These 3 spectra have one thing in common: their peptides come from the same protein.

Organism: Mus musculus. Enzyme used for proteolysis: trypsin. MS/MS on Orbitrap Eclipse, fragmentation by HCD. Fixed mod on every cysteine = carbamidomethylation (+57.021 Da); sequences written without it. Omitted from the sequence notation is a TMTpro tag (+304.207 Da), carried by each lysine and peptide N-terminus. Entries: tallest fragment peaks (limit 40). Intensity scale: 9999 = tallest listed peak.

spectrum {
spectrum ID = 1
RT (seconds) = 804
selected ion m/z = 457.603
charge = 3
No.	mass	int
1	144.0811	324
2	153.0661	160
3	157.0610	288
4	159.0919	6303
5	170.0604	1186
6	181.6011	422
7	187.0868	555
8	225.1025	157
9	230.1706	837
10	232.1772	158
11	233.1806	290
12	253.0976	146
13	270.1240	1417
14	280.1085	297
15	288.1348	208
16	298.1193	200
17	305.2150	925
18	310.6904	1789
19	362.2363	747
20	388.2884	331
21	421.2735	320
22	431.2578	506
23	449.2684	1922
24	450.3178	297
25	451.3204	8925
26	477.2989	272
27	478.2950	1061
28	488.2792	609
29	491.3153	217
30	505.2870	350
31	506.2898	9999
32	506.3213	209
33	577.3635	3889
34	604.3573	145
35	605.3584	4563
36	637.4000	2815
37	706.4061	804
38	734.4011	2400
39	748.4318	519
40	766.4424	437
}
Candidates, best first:
#1 GSGVEWK (prob. 99%)
Peak identities: 451.3204 is y1 | 637.4000 is y2 | 766.4424 is y3 | 505.2870 is y6^2 | 362.2363 is b1 | 449.2684 is b2 | 506.2898 is b3 | 605.3584 is b4 | 734.4011 is b5 | 310.6904 is y2-NH3^2 | 748.4318 is y3-H2O | 431.2578 is b2-H2O | 488.2792 is b3-H2O | 421.2735 is a2 | 478.2950 is a3 | 577.3635 is a4 | 706.4061 is a5 | 159.0919 is imm(W) | 305.2150 is intact tag

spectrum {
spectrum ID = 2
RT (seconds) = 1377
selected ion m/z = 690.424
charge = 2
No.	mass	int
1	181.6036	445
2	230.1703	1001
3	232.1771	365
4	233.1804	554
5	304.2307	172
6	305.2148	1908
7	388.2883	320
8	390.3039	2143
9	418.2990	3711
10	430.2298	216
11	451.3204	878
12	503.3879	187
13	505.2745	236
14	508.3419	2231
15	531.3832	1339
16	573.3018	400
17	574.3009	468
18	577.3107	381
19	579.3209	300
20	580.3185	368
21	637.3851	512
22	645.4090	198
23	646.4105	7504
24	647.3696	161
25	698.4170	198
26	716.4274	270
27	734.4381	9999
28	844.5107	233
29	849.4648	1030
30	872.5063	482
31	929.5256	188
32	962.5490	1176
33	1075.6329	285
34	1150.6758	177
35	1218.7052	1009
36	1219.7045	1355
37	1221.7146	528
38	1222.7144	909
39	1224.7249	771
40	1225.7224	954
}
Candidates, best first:
#1 IEVPEGK (prob. 98%)
Peak identities: 451.3204 is y1 | 508.3419 is y2 | 637.3851 is y3 | 734.4381 is y4 | 962.5490 is y6 | 418.2990 is b1 | 646.4105 is b3 | 872.5063 is b5 | 929.5256 is b6 | 716.4274 is y4-H2O | 390.3039 is a1 | 844.5107 is a5 | 305.2148 is intact tag

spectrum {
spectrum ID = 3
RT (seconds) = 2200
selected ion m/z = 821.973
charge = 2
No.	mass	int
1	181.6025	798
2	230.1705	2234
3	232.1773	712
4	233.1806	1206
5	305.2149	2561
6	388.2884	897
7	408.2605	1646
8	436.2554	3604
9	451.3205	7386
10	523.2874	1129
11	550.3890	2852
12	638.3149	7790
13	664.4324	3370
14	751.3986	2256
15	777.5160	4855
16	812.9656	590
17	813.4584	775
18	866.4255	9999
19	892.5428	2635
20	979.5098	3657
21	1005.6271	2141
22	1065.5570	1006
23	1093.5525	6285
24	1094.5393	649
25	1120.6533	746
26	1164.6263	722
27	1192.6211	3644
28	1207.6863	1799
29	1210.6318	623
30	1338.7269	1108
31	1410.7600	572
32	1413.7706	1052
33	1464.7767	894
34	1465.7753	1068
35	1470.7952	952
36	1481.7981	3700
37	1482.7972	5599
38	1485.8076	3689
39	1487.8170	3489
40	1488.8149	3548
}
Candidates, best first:
#1 MSDIDLNVK (prob. 99%)
Peak identities: 451.3205 is y1 | 550.3890 is y2 | 664.4324 is y3 | 777.5160 is y4 | 892.5428 is y5 | 1005.6271 is y6 | 1120.6533 is y7 | 1207.6863 is y8 | 436.2554 is b1 | 523.2874 is b2 | 638.3149 is b3 | 751.3986 is b4 | 866.4255 is b5 | 979.5098 is b6 | 1093.5525 is b7 | 1192.6211 is b8 | 408.2605 is a1 | 1065.5570 is a7 | 1164.6263 is a8 | 812.9656 is prec-H2O^2 | 813.4584 is prec-NH3^2 | 305.2149 is intact tag

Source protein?
AHNAK nucleoprotein (Ahnak, E9Q616).